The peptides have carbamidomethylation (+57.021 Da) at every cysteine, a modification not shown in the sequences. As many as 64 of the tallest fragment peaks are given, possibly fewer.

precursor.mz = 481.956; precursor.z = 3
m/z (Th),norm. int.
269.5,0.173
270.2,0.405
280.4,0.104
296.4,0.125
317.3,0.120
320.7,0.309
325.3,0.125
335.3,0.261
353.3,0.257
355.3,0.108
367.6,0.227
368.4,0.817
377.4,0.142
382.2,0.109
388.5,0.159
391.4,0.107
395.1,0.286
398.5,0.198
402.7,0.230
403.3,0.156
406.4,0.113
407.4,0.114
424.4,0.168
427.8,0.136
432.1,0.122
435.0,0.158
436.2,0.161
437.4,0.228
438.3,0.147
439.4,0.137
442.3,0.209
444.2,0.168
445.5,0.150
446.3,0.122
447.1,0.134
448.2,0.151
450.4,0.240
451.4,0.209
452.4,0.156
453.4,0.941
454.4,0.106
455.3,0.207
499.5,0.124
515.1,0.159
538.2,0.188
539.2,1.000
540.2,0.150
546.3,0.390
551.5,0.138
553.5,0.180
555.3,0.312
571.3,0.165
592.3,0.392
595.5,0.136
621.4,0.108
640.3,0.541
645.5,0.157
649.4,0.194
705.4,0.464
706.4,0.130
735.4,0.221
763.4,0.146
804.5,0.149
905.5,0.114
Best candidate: K(+8.01)VVPCLVTPVTGR(+10.01) - secure, 99%
Chemical formula: C51[13C]12H112N12[15N]6O17S; Share of listed intensity explained: 42%; Bond coverage: 7 of 12; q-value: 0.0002; Protein match: Filamin-B (FLNB, O75369); Residues: 987-999; Observed mass: 1442.846 Da; Residues the ladder does not order: K1-V3, P4-C5, T11-R13
Assignments: 442.3 y4, 539.2 y5, 270.2 y5^2+, 640.3 y6, 320.7 y6^2+, 555.3 y10^2+, 335.3 b3, 592.3 b5, 705.4 b6, 353.3 b6^2+, 804.5 b7, 402.7 b7^2+, 905.5 b8, 453.4 b8^2+, 551.5 b10^2+, 540.2 y5 13C, 706.4 b6 13C

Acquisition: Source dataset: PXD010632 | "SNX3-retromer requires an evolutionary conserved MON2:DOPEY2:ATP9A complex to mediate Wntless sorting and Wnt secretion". organism=Homo sapiens. Proteins were subjected to digestion with trypsin. The fragmentation method was CID, and the measurements were made on LTQ Orbitrap Velos. Expect fragment mass errors of up to 0.5 m/z.